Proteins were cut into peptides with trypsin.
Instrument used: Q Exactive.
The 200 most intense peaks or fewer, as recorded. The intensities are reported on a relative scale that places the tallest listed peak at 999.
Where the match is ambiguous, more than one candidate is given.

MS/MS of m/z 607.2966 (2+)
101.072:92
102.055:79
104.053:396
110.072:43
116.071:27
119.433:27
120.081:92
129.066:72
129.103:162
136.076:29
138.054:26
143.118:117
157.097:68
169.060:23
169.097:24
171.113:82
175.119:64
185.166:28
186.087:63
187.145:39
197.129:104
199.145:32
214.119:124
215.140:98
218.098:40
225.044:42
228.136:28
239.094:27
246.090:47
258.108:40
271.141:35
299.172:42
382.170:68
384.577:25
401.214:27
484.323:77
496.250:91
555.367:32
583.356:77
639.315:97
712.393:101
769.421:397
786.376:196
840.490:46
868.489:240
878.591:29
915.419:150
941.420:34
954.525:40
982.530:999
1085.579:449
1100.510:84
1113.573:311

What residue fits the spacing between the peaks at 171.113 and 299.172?
It works out to 128.059, which fits glutamine (Q) (residue mass 128.059).

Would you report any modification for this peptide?
Yes; methylation on E6.

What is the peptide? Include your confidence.
LGQEFE[Methyl]AYSR
Conf.: 90%
Other contenders: none close

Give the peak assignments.
101.072 Imm-Q, 102.055 Imm-E, 120.081 Imm-F, 136.076 Imm-Y, 143.118 a2, 171.113 b2, 175.119 y1, 299.172 b3, 496.250 y4, 639.315 y5, 786.376 y6, 915.419 y7, 1100.510 y9

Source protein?
Aspartate ammonia-lyase (ansB, P26899), residues 200 to 209.

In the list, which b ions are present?
b2 and b3.